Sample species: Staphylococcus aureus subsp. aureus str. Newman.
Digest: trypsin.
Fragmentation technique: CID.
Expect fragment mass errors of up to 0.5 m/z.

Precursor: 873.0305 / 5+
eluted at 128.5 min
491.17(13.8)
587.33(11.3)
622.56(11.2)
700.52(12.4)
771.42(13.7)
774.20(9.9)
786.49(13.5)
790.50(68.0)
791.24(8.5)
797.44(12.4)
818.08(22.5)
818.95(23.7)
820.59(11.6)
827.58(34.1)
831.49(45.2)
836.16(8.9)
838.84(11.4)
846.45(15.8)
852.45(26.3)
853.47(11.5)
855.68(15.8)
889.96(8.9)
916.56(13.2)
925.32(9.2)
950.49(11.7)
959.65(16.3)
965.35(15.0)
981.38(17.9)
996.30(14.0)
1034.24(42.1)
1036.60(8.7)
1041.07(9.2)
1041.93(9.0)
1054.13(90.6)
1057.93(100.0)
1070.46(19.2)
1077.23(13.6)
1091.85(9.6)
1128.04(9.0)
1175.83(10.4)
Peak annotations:
587.33,b5
774.20,y6
827.58,y22+++
831.49,y7
950.49,y8-H2O
1054.13,b29+++
1070.46,y19++
Possible peptides:
1. IVC[Carbamidomethyl]TIGPASESEEMIEK[Label:13C(6)15N(2)]LINAGMNVAR[Label:13C(6)15N(4)]LNFSHGSHEEHK[Label:13C(6)15N(2)] [0.60]
Precursor neutral mass: 4360.116 Da